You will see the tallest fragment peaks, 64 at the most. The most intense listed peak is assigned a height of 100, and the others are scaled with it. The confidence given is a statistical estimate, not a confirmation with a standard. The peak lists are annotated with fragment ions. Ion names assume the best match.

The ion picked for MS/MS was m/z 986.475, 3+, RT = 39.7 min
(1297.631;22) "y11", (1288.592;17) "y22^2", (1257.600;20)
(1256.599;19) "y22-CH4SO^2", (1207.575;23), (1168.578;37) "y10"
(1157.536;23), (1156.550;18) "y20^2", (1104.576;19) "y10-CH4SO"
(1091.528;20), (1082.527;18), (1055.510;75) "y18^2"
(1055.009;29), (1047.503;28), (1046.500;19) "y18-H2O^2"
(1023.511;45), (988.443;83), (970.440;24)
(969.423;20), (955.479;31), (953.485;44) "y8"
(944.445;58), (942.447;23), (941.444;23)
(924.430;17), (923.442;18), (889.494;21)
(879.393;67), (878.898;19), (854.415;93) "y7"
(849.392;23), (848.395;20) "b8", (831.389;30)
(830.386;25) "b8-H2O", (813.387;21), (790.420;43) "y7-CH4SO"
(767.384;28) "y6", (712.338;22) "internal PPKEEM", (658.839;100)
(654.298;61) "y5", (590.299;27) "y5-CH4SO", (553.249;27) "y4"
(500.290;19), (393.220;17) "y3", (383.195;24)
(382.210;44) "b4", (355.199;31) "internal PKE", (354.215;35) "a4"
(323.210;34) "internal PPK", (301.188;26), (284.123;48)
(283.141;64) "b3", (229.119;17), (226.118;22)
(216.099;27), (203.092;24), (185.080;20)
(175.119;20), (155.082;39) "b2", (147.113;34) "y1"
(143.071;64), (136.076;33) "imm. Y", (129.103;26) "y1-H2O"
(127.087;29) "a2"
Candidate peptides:
1. GPQVYTMAPPKEEMTQ(+0.98)SQVSITC(+57.02)M(+15.99)VK, about even, 60%
2. GPQVYTMAPPKEEMTQSQVSITC(+57.02)M(+15.99)VK via the M+1 peak, less likely, 25%
3. GPQVYTMAPPKEEMTQSQ(+0.98)VSITC(+57.02)M(+15.99)VK, less likely, 5%

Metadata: The sample was prepared from Homo sapiens. Experimental condition: strain: Huh7; material: cells; extract: Flag immunoprecipitate, in-gel trypsin digest. Digest: trypsin. Instrument and fragmentation method: Q Exactive HF-X, HCD.